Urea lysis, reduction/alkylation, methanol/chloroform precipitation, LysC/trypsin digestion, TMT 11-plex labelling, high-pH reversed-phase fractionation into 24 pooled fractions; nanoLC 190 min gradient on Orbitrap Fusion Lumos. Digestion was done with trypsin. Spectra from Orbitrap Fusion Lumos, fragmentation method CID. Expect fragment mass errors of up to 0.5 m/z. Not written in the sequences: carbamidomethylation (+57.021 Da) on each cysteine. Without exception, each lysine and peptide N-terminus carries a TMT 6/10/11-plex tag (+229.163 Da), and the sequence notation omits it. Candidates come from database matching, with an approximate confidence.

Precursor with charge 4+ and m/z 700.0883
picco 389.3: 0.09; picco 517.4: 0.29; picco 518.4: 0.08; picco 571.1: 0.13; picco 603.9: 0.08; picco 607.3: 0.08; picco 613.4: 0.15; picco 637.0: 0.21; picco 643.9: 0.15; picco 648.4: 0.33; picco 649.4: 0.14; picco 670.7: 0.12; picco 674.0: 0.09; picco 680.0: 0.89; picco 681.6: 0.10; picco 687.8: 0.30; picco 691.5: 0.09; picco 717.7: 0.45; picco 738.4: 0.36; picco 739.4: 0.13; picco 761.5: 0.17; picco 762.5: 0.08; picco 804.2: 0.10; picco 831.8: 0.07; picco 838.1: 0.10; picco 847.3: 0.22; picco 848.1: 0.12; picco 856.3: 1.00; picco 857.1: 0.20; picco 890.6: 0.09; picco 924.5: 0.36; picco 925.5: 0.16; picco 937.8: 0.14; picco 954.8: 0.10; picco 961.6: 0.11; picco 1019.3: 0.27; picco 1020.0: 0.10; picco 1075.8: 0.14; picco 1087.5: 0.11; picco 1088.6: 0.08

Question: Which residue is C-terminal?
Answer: That is arginine (R).

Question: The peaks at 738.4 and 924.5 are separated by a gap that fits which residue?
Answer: Observed 186.1, residue mass 186.1, matched to tryptophan (W).

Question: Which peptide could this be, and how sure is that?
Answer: ETYDWYPNHHTYAELMQTLR [99%]

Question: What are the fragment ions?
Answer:
m/z 389.3: y3
m/z 517.4: y4
m/z 648.4: y5
m/z 761.5: y6
m/z 890.6: y7
m/z 961.6: y8
m/z 613.4: y10^2
m/z 856.3: y14^2
m/z 571.1: y14^3
m/z 937.8: y15^2
m/z 687.8: y16^3
m/z 738.4: b4
m/z 924.5: b5
m/z 1087.5: b6
m/z 954.8: b13^2
m/z 637.0: b13^3
m/z 1019.3: b14^2
m/z 680.0: b14^3
m/z 1075.8: b15^2
m/z 717.7: b15^3
m/z 518.4: y4 M+1
m/z 649.4: y5 M+1
m/z 739.4: b4 M+1
m/z 762.5: y6 M+1
m/z 925.5: b5 M+1
m/z 1088.6: b6 M+1

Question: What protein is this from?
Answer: Small ribosomal subunit protein mS33 (MRPS33, Q9Y291), residues 47 to 66.